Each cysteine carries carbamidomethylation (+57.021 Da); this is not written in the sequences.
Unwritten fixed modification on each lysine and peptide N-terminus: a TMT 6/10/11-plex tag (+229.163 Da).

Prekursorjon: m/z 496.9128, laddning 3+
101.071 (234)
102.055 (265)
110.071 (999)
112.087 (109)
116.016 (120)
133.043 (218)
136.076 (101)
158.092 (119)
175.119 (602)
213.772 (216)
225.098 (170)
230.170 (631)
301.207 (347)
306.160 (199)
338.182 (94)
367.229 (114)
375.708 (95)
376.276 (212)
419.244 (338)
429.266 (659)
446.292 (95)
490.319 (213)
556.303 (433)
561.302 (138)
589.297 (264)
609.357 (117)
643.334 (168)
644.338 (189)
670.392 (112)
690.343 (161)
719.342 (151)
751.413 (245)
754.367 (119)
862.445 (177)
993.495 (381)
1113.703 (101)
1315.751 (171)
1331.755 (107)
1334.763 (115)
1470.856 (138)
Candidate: AQCEQSHLMR
Posterior probability: 0.99
Calculated monoisotopic mass: 1487.7176 Da | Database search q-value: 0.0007 | Taxon: Homo sapiens | Measured neutral mass: 1487.717 Da
Peak assignments:
| m/z | ion |
|---|---|
| 101.071 | immonium Q |
| 102.055 | immonium E |
| 110.071 | immonium H |
| 112.087 | immonium R-NH3 |
| 133.043 | immonium C(cam) |
| 158.092 | y1-NH3 |
| 175.119 | y1 |
| 225.098 | SH internal |
| 230.170 | intact tag |
| 301.207 | b1 |
| 306.160 | y2 |
| 338.182 | SHL internal |
| 419.244 | y3 |
| 429.266 | b2 |
| 556.303 | y4 |
| 561.302 | a3 |
| 589.297 | b3 |
| 643.334 | y5 |
| 754.367 | y6-NH3 |

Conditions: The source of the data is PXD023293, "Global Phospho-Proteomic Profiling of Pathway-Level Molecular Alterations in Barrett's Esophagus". Organism of origin: Homo sapiens. Recorded for this sample: material: esophageal biopsy; multiplexed: Barrett's esophagus, paired adjacent normal and non-Barrett's control biopsies. Proteins were subjected to digestion with trypsin. The peptides were measured on Q Exactive HF-X. The peak lists were processed by MaxQuant, which moves fragments of known charge to their 1+ m/z.